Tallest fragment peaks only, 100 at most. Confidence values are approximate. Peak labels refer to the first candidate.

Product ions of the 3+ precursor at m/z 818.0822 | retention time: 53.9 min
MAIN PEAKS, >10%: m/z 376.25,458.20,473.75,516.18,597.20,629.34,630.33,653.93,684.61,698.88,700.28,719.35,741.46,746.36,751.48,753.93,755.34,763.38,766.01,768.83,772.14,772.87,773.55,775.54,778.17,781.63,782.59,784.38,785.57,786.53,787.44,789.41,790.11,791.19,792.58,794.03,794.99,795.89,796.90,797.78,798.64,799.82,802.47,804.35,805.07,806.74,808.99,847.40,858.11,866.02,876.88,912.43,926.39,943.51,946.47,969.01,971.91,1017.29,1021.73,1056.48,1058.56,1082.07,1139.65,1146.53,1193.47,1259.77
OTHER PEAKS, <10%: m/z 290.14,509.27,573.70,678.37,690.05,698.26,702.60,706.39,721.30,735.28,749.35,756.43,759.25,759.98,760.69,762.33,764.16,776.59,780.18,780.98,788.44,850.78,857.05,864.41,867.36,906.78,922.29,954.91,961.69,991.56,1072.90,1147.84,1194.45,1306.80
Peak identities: [(290.14, "y2"), (516.18, "y4"), (597.20, "y10^2"), (629.34, "y5"), (630.33, "b10^2"), (653.93, "y11^2"), (690.05, "b11-H2O^2"), (698.88, "b11^2"), (700.28, "y6"), (719.35, "b4"), (746.36, "b12-H2O^2"), (753.93, "y13^2"), (755.34, "b12^2"), (762.33, "a5"), (847.40, "b6"), (867.36, "y16^2"), (876.88, "b14^2"), (912.43, "b15^2"), (926.39, "y8-NH3"), (943.51, "y8"), (946.47, "b7"), (969.01, "b16^2"), (1056.48, "y9"), (1082.07, "b18^2"), (1139.65, "b19^2"), (1146.53, "b9"), (1193.47, "y10"), (1194.45, "y10+i")]
Best candidate: [+229.1629]-SIC[+57.0215]EAGVAELHIQDALPEDR
Match confidence: secure, 99%
Other possibilities: none close
Mods: a TMT 6/10/11-plex tag on the N-terminus and carbamidomethylation on C3
Elemental formula: C101[13C]4H171N28[15N]O36S
Monoisotopic mass: 2451.2267 Da
From protein: Myosin light chain kinase, smooth muscle (Mylk, Q6PDN3)
Taxon: Mus musculus
Termini: one end was not made by the enzyme
Order not fixed by the main ion series: S1-E4, A5-G6, A8-E9, Q13-D14, P17-E18

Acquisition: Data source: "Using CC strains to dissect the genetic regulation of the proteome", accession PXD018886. The sample comes from Mus musculus. Conditions of this sample: material: liver; strain: Collaborative Cross inbred strains (mixed); mixed: 10 Collaborative Cross mice of both sexes plus pooled reference channel. The peptides result from digestion with trypsin. The measurements used Orbitrap Fusion Lumos as the mass spectrometer and CID for fragmentation. Low-resolution MS/MS; allow 0.5 m/z on fragment masses.